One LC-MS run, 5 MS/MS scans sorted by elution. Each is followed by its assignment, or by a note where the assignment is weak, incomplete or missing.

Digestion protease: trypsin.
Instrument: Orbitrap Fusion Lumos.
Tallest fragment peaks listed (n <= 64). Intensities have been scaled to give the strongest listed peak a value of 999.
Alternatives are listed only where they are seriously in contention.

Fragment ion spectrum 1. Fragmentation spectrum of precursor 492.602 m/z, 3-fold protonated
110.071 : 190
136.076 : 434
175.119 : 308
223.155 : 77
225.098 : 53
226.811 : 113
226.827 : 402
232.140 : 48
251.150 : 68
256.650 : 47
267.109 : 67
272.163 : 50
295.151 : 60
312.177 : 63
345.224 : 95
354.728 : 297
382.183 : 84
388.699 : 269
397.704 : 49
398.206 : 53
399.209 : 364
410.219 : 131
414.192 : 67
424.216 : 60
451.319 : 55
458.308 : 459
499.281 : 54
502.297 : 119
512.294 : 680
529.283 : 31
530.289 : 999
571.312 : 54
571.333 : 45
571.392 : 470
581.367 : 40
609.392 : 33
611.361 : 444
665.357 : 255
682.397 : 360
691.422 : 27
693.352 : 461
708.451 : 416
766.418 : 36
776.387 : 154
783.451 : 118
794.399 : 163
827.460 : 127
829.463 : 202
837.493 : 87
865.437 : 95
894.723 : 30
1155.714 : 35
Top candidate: [+304.2071]-D[-18.0106]AGYTAVISHR
Probability: 85%
Identified fragments:
  175.12 y1
  312.18 y2
  399.21 y3
  512.29 y4
  256.65 y4 2+
  611.36 y5
  682.40 y6
  783.45 y7
  530.29 b3
  693.35 b4
  794.40 b5
  865.44 b6
  295.15 y2-NH3
  382.18 y3-NH3
  766.42 y7-NH3
  776.39 b5-H2O
  502.30 a3
  665.36 a4
  225.10 int(SH)
  110.07 Imm-H
  136.08 Imm-Y

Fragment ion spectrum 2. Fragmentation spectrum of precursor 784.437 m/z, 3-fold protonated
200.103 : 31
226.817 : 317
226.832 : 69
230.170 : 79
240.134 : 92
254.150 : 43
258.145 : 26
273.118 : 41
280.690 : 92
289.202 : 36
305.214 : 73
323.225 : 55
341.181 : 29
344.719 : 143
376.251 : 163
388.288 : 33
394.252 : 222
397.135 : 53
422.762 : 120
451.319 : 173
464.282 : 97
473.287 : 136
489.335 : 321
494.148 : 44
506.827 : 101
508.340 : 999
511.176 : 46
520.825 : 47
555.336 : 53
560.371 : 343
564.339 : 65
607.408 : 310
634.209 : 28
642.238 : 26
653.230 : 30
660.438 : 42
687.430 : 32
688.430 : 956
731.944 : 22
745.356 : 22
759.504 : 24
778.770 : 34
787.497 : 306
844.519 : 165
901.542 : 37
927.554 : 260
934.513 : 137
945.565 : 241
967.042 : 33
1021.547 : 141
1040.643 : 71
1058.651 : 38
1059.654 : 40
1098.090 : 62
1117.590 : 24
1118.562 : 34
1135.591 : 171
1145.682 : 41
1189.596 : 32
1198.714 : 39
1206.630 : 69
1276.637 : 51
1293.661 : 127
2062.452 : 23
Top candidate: [+304.2071]-AIAQVGTISANSD[-18.0106]ETVGK[+304.2071]
Probability: 40%
Other contenders: [+304.2071]-AIAQVGTISANSDET[-18.0106]VGK[+304.2071], probability 30%; [+304.2071]-AIAQVGTISANSDE[-18.0106]TVGK[+304.2071], probability 15%
The peaks do not settle the modification site.
Identified fragments (best match):
  451.32 y1
  508.34 y2
  607.41 y3
  934.51 y6
  1021.55 y7
  1135.59 y8
  1206.63 y9
  1293.66 y10
  376.25 b1
  489.34 b2
  560.37 b3
  688.43 b4
  787.50 b5
  844.52 b6
  945.57 b7
  1058.65 b8
  1145.68 b9
  1118.56 y8-NH3
  1189.60 y9-NH3
  1276.64 y10-NH3
  927.55 b7-H2O
  1040.64 b8-H2O
  1198.71 b10-H2O
  660.44 a4
  759.50 a5
  778.77 parent-NH3 3+
  200.10 int(AQ)
  240.13 int(VGT-H2O)
  258.15 int(VGT)
  273.12 int(SAN)
  305.21 tag ion
  1059.65 b8 iso1

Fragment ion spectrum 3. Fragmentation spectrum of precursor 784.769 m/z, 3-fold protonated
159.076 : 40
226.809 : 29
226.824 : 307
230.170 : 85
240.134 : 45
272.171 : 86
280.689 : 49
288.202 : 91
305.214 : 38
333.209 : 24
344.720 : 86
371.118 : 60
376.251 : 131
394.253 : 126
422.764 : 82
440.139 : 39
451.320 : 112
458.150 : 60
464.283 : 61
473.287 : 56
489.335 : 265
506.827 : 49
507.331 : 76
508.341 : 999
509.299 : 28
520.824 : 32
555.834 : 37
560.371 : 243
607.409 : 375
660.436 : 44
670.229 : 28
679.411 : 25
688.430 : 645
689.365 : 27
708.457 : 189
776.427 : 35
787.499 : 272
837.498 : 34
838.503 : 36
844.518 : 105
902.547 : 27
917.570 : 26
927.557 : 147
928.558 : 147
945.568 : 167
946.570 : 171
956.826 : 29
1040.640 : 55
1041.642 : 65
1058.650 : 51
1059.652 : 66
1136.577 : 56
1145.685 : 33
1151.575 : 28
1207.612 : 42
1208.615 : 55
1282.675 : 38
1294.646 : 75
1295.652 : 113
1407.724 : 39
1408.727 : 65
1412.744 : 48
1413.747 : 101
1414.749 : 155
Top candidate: [+304.2071]-AIAQVGTISAN[-17.0265]SDETVGK[+304.2071]
Probability: 70%
Identified fragments:
  451.32 y1
  508.34 y2
  607.41 y3
  708.46 y4
  837.50 y5
  1136.58 y8
  1207.61 y9
  1294.65 y10
  1407.72 y11
  376.25 b1
  489.34 b2
  560.37 b3
  688.43 b4
  787.50 b5
  844.52 b6
  945.57 b7
  1058.65 b8
  1145.69 b9
  927.56 b7-H2O
  1040.64 b8-H2O
  660.44 a4
  917.57 a7
  159.08 int(GT)
  371.12 int(AN[-17.0265]SD)
  305.21 tag ion
  928.56 b7-H2O iso1
  946.57 b7 iso1
  1041.64 b8-H2O iso1
  1059.65 b8 iso1
  1208.62 y9 iso1
  1295.65 y10 iso1
  1408.73 y11 iso1

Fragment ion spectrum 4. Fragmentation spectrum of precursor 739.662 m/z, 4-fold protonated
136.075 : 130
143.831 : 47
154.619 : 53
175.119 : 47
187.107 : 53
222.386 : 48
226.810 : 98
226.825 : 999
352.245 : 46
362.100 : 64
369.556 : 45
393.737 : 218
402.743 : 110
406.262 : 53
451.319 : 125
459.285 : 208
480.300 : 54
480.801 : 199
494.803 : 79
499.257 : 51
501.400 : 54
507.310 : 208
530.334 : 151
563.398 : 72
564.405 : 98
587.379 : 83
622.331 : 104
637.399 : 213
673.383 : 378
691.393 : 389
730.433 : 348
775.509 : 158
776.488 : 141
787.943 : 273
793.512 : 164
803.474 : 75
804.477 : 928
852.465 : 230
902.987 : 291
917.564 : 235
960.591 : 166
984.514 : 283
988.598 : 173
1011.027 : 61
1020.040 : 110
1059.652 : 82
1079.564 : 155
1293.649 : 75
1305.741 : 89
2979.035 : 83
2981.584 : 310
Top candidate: [+304.2071]-TTPSIIAYTQ[+0.9840]DGETLVGQPAK[+304.2071]R
Probability: 99%
Identified fragments:
  175.12 y1
  226.83 y3 3+
  775.51 y4
  960.59 y6
  480.80 y6 2+
  1059.65 y7
  530.33 y7 2+
  637.40 y9 2+
  730.43 y11 2+
  787.94 y12 2+
  852.47 y13 2+
  902.99 y14 2+
  984.51 y15 2+
  1020.04 y16 2+
  406.26 b1
  507.31 b2
  691.39 b4
  804.48 b5
  917.56 b6
  988.60 b7
  1011.03 y16-H2O 2+
  673.38 b4-H2O
  776.49 a5
  136.08 Imm-Y

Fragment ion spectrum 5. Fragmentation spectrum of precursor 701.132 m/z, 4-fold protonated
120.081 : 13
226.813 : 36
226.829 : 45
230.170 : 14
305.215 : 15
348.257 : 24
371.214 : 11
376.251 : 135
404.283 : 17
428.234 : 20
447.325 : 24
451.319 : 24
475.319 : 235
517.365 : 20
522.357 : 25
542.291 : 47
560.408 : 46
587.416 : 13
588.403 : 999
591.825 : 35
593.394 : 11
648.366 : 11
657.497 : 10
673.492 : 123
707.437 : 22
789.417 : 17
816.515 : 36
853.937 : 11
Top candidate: [+304.2071]-LGEHNIDVLE[-18.0106]GNEQFINAAK[+304.2071]
Probability: 75%
Other contenders: [+304.2071]-LGEHNIDVLEGNE[-18.0106]QFINAAK[+304.2071], probability 10%
The peaks do not settle the modification site.
Identified fragments (best match):
  451.32 y1
  522.36 y2
  593.39 y3
  707.44 y4
  475.32 b2
  371.21 b4 2+
  428.23 b5 2+
  542.29 b7 2+
  591.83 b8 2+
  648.37 b9 2+
  789.42 b12 2+
  853.94 b13 2+
  447.33 a2
  120.08 Imm-F
  305.22 tag ion